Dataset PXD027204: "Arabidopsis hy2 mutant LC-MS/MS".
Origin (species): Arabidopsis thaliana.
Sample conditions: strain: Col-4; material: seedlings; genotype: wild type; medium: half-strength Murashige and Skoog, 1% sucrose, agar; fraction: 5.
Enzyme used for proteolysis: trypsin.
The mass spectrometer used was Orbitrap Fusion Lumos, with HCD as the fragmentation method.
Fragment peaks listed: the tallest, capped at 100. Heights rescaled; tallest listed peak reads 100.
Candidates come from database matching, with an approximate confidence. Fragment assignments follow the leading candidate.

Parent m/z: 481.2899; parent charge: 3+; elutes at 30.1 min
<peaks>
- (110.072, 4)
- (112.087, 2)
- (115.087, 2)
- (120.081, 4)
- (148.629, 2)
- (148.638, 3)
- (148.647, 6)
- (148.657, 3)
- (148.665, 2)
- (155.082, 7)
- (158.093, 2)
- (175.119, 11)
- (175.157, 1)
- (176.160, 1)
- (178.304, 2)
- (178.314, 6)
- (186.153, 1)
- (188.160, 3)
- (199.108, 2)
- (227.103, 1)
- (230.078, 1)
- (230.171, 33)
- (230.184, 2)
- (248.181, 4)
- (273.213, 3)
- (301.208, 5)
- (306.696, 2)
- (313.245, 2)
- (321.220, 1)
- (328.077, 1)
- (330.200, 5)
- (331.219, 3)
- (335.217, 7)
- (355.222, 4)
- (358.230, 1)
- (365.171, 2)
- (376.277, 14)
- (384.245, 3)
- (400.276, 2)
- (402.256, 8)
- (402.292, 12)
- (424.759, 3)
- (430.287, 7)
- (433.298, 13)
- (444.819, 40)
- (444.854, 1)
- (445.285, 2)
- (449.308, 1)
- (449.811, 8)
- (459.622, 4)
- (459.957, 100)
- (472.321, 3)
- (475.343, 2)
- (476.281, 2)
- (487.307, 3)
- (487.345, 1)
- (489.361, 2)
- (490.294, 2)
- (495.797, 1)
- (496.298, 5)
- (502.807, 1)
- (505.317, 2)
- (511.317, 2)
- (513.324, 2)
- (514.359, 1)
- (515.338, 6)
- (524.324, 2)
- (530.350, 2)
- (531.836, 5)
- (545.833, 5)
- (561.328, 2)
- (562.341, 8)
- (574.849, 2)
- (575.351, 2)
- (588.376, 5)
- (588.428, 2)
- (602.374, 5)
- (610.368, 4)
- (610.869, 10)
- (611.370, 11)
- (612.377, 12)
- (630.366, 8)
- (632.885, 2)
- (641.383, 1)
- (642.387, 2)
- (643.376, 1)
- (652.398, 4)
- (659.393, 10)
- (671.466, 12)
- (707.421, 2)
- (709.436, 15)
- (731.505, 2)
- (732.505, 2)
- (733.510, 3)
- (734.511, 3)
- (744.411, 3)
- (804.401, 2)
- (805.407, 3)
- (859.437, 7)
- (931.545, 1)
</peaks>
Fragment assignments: 175.119 y1 +R, 306.696 y5^2, 709.436 y6 +P, 355.222 y6^2, 331.219 b1 +[+229.1629]-T, 430.287 b2 +V, 158.093 y1-17, 424.759 y7-17^2, 513.324 b3-64, 402.292 a2, 459.957 precursor-64^3, 112.087 immonium R-17, 230.171 tag ion
Suggested sequence: [+229.1629]-TVM[+15.9949]RPPQVLR, probability 0.90
PTMs: a TMT 6/10/11-plex tag on the N-terminus and oxidation on M3
Molecular formula: C60[13C]4H113N18[15N]O16S
Monoisotopic mass: 1440.8438 Da
Mass error: +2.8 ppm
Residues the ladder does not order: M3-R4, P6-L9